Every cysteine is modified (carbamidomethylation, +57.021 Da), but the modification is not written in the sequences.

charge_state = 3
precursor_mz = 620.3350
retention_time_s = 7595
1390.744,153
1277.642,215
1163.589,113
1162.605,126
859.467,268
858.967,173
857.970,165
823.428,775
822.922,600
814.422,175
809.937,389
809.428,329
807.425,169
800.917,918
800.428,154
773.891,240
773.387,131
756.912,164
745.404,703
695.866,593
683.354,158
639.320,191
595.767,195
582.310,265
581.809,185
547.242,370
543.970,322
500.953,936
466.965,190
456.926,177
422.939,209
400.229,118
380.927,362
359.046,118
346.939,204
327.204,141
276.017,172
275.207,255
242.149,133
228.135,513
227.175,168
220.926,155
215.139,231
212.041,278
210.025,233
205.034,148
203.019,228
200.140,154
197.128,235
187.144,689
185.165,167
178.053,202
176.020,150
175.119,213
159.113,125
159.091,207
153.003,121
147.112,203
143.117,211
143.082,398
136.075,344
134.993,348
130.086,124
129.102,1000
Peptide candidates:
  AAVQVLDDIEKCLEKK, probability 99%
PTMs: only the fixed ones
Theoretical neutral mass: 1857.9870 Da
Error: -2.1 ppm
Intensity explained: 38%
Backbone bonds with an ion: 8 of 15
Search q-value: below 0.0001
Source protein: Methylmalonyl-CoA mutase, mitochondrial (MMUT, P22033)
Position in protein: 731-746
Precursor neutral mass: 1857.983 Da
Residues whose order the peaks leave open: D8-E14
What each peak is:
| m/z | ion |
|---|---|
| 129.102 | y(1)-H2O |
| 800.917 | y(13)-NH3 2+ |
| 745.404 | y(12) 2+ |
| 695.866 | y(11) 2+ |
| 143.082 | b(2) |
| 809.937 | y(13) 2+ iso1 |
| 809.428 | y(13) 2+ |
| 859.467 | y(14) 2+ iso1 |
| 582.310 | y(9) 2+ iso1 |
| 275.207 | y(2) |
| 1277.642 | y(10) |
| 147.112 | y(1) |
| 639.320 | y(10) 2+ |
| 581.809 | y(9) 2+ |
| 858.967 | y(14) 2+ |
| 800.428 | y(13)-H2O 2+ |
| 1390.744 | y(11) |
| 327.204 | VQV internal |
| 242.149 | b(3) |
| 1162.605 | y(9) |
| 130.086 | y(1)-NH3 |

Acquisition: Species listed for the study: Homo sapiens and Mus musculus. The sample was digested using trypsin. The instrument used was Q Exactive.